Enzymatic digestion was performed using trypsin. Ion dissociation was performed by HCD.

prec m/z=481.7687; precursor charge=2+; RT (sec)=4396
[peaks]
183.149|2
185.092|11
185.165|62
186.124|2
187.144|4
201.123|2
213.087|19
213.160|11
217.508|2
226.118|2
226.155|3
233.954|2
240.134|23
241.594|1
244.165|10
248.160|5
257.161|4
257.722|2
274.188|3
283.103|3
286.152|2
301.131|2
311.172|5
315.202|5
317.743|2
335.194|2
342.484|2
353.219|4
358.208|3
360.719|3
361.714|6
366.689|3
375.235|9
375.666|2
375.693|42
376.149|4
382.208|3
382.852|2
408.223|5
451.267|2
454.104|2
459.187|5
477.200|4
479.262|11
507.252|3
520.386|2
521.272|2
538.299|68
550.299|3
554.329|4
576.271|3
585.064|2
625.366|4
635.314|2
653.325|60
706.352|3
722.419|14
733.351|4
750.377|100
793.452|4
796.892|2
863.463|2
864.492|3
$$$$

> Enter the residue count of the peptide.
8 residues.

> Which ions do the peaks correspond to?
274.188 y2 +VR, 375.235 y3 +T, 538.299 y4 +Y, 653.325 y5 +D, 750.377 y6 +P, 375.693 y6^2+, 863.463 y7 +I, 213.160 b2 +VI, 257.161 y2-NH3, 358.208 y3-NH3, 521.272 y4-NH3, 635.314 y5-H2O, 733.351 y6-NH3, 366.689 y6-H2O^2+, 185.165 a2, 185.092 int. PD-CO, 201.123 int. TV, 213.087 int. PD, 376.149 int. PDY, 477.200 int. PDYT, 576.271 int. PDYTV

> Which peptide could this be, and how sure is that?
VIPDYTVR (0.99)

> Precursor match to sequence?
Compared with the calculated m/z (481.7689), the error amounts to -0.5 ppm.

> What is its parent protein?
Peptide ABC transporter, periplasmic peptide-binding protein (CT1632, Q8KBZ8), residues 228 to 235.

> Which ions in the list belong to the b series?
b2.

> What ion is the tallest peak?
The peak at m/z 750.377 comes from y6, that is, the last 6 residues (PDYTVR), charge 1+.